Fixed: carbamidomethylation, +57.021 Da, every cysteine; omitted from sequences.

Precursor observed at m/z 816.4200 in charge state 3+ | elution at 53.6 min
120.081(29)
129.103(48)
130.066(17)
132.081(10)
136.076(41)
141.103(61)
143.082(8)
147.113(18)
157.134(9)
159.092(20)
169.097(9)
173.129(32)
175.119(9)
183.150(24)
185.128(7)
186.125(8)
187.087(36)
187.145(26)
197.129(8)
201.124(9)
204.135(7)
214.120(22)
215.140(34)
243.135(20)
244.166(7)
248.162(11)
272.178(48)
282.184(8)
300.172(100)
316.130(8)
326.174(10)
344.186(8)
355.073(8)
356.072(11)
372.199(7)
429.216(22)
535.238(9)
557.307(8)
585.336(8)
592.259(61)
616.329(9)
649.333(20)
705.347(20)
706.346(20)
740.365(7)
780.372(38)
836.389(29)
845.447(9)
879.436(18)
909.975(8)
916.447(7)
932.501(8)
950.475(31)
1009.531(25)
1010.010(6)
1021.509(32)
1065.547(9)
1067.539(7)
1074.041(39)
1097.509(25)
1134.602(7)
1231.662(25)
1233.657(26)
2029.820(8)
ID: LWESLENASGKPIAAVMNTWTK at M+1
Estimated probability: 85%
Mods: none
Elemental formula: C110H172N28O33S
Cleavages seen: 11 of 21
Observed mass: 2446.238 Da (M+1 peak)
Ions assigned:
120.081(29) n/a
129.103(48) y1-H2O+
130.066(17) n/a
132.081(10) n/a
136.076(41) n/a
141.103(61) n/a
143.082(8) n/a
147.113(18) y1+
157.134(9) n/a
159.092(20) imm(W)
169.097(9) n/a
173.129(32) n/a
175.119(9) n/a
183.150(24) n/a
185.128(7) n/a
186.125(8) n/a
187.087(36) n/a
187.145(26) n/a
197.129(8) n/a
201.124(9) n/a
204.135(7) n/a
214.120(22) n/a
215.140(34) n/a
243.135(20) n/a
244.166(7) n/a
248.162(11) y2+
272.178(48) a2+
282.184(8) internal PIA
300.172(100) b2+
316.130(8) n/a
326.174(10) n/a
344.186(8) n/a
355.073(8) n/a
356.072(11) n/a
372.199(7) n/a
429.216(22) b3+
535.238(9) n/a
557.307(8) n/a
585.336(8) n/a
592.259(61) n/a
616.329(9) y11++
649.333(20) y5+
705.347(20) n/a
706.346(20) n/a
740.365(7) b6-H2O+
780.372(38) y6+
836.389(29) n/a
845.447(9) n/a
879.436(18) y7+
909.975(8) n/a
916.447(7) n/a
932.501(8) n/a
950.475(31) y8+
1009.531(25) y19++
1010.010(6) n/a
1021.509(32) y9+
1065.547(9) y20-NH3++
1067.539(7) n/a
1074.041(39) y20++
1097.509(25) n/a
1134.602(7) y10+
1231.662(25) y11+
1233.657(26) n/a
2029.820(8) n/a

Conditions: Organism(s): Homo sapiens. The fragmentation method was HCD.